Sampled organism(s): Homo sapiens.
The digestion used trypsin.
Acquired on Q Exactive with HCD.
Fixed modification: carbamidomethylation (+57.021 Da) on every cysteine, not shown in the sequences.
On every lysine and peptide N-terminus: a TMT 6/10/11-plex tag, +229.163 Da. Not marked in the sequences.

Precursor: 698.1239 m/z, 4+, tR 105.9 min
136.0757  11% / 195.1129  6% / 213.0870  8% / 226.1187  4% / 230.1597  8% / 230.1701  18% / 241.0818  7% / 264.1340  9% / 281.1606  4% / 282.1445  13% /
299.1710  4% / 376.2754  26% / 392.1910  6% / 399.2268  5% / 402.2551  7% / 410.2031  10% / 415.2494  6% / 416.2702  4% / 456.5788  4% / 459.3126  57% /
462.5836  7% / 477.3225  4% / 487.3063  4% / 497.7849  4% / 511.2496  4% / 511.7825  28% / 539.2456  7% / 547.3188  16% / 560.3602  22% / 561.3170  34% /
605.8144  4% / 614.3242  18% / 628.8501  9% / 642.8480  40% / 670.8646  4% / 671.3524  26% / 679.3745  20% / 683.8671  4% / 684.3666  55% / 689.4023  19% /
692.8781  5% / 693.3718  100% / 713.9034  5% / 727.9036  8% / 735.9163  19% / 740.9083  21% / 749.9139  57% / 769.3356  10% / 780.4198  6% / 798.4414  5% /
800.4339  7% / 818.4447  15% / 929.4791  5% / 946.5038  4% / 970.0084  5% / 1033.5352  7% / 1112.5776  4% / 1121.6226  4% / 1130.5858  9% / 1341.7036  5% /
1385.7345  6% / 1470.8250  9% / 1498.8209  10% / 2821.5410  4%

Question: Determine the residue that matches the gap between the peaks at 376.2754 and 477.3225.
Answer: The separation is 101.0471, consistent with threonine (T) at residue mass 101.0477.

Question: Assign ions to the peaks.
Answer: immonium Y 136.08 | int PP 195.11 | int QP 226.12 | y_2-H2O++ 230.16 | tag ion 230.17 | int PPS-H2O 264.13 | int PPS 282.14 | y_1+ 376.28 | b_5++ 399.23 | int PPSQ 410.20 | b_2+ 415.25 | y_2-H2O+ 459.31 | y_2+ 477.32 | b_7++ 511.78 | int PPSQE 539.25 | y_3-CH4SO+ 560.36 | b_8++ 561.32 | b_9++ 642.85 | b_10-H2O++ 684.37 | y_4-CH4SO+ 689.40 | b_10++ 693.37 | b_11-H2O++ 740.91 | b_11++ 749.91 | b_5-NH3+ 780.42 | b_12++ 798.44 | y_5-CH4SO+ 818.44 | y_6-CH4SO+ 946.50 | y_7-CH4SO+ 1033.54 | b_8+ 1121.62 | y_17-H2O++ 1130.59 | b_10+ 1385.73 | a_11+ 1470.83 | b_11+ 1498.82

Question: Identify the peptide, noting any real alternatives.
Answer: GQPREPQVYTLPPSQEEM(+15.99)TK
Certainty: 90%